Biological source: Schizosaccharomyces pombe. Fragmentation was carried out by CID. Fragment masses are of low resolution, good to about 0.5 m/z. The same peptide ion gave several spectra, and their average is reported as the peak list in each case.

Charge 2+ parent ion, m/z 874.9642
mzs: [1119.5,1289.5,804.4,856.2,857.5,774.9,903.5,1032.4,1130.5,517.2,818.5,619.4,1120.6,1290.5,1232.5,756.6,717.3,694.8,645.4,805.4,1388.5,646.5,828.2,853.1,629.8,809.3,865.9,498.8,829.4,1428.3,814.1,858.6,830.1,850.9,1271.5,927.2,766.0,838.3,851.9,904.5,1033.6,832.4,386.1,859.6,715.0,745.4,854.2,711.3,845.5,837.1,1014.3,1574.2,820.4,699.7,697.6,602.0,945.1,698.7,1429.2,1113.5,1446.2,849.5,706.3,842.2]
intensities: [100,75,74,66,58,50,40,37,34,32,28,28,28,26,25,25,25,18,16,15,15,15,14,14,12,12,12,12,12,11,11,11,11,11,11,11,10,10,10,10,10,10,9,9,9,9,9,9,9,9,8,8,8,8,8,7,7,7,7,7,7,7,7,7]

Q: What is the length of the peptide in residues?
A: 16 residues in total.

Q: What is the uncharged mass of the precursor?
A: Multiplying (m/z − 1.00728) by 2 gives a neutral mass of 1747.914 Da.

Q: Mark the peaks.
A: 1119.5: y10; 1289.5: y12; 804.4: y7; 774.9: y14^2; 903.5: y8; 1032.4: y9 or b10; 517.2: y4 or b5; 818.5: y15^2; 1120.6: y10 M+1; 1290.5: y12 M+1; 1232.5: b12 or y11; 717.3: b7 or y6; 694.8: y13^2; 645.4: y12^2; 805.4: y7 M+1; 1388.5: y13; 828.2: b8-H2O; 865.9: parent-H2O^2; 904.5: y8 M+1; 1014.3: b10-H2O; 602.0: a6

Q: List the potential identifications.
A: ISC[Carbamidomethyl]VGLSEVSAETIKR (confidence 0.99)

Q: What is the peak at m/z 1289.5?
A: The signal at m/z 1289.5 is annotated y12: the last 12 residues (GLSEVSAETIKR), charge 1+.

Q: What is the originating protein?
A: Pyridoxal reductase (plr1, O14295), residues 147 to 162.

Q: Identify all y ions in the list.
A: y7, y8, y10, y12, y13, y14 and y15.